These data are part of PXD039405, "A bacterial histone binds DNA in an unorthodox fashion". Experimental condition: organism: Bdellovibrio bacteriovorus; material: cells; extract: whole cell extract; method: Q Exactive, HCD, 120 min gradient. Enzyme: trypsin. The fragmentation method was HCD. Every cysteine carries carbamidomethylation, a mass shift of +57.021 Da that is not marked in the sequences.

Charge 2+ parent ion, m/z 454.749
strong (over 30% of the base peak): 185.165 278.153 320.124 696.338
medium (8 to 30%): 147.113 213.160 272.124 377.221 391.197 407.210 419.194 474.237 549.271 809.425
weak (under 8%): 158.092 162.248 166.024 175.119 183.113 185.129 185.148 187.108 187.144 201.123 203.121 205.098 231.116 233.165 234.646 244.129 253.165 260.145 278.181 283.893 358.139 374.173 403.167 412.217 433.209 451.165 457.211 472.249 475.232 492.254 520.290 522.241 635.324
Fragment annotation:
- y(1), 147.113
- y(2), 278.153
- y(3), 377.221
- y(4), 492.254
- y(5), 549.271
- y(6), 696.338
- y(7), 809.425
- b(2), 213.160
- y(2)-H2O, 260.145
- y(4)-H2O, 474.237
- a(2), 185.165
- internal VM-CO, 203.121
- internal FG, 205.098
- internal VM, 231.116
- internal GDV, 272.124
- internal FGD, 320.124
- internal GDVM, 403.167
- internal FGDV, 419.194
- internal LFGD, 433.209
Hits:
* VLFGDVMK 99%
Calculated mass: 907.4837 Da
Intensity explained: 82%
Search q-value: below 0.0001
Protein match: RNA-binding transcriptional accessory protein (B9G79_13785, A0A1Z3NAR8)
Order taken from the database: none